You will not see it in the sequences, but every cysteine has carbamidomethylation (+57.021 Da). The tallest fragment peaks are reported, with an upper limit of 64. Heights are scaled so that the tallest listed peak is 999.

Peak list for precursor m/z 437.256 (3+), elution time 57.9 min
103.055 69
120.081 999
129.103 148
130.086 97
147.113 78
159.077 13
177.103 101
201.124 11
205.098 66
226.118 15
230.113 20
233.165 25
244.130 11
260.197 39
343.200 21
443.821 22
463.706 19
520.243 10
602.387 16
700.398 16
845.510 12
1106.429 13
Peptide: FGFLDKSAALLK
Probability: 90%
Modified residues: none | Elemental formula: C63H100N14O16 | Intensity explained: 89% | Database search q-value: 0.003 | Neutral mass: 1308.746 Da
Peak assignments:
  120.081 imm F
  129.103 y1-H2O+
  130.086 y1-NH3+
  147.113 y1+
  159.077 int(SA)
  177.103 a2+
  205.098 b2+
  230.113 int(SAA)
  244.130 int(DK)
  260.197 y2+
  343.200 int(SAAL)
  602.387 y6+
  845.510 y8+

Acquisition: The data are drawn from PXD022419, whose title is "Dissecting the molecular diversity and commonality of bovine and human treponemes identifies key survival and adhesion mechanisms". Sample details: material: cell pellet. The protease here was trypsin. Acquisition instrument: Q Exactive.